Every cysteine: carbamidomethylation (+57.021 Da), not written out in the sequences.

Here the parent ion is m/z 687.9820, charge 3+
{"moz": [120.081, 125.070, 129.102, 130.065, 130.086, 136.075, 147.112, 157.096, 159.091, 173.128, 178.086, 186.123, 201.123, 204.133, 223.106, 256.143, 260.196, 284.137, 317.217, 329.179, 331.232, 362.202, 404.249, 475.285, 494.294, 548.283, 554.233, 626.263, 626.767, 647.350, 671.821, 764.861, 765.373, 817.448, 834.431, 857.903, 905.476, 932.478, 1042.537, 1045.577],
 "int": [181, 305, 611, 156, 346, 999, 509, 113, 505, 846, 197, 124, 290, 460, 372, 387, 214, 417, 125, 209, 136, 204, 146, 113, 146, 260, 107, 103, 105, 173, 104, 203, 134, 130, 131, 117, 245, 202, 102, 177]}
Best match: YSPWWNDAHAEMVASLGK, very high, 99%
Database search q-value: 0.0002
Protein: Protein SHQ1 homolog (Shq1, Q7TMX5)
Position in protein: 217-234
Neutral mass: 2060.924 Da
Order not shown by the fragments: Y1-P3, N6-A8, E11-V13
Ions assigned: 136.075 [imm. Y], 173.128 [int SL-CO], 129.102 [y_1-H2O], 147.112 [y_1], 159.091 [imm. W], 204.133 [y_2], 284.137 [int PW], 256.143 [int PW-CO], 223.106 [a_2], 130.086 [y_1-NH3], 201.123 [int SL], 548.283 [y_11-H2O(2+)], 905.476 [y_9], 329.179 [int ASLG], 764.861 [y_14(2+)], 404.249 [y_4], 834.431 [y_8], 317.217 [y_3], 186.123 [y_2-H2O], 857.903 [y_15(2+)], 475.285 [y_5], 671.821 [y_13(2+)], 1042.537 [y_10]

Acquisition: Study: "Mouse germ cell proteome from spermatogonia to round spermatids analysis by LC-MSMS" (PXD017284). Derived from Mus musculus. Experimental condition: material: male germ cells; fraction: fraction 4. Digest: trypsin. Mass spectrometer: Q Exactive HF. Fragmentation method: HCD.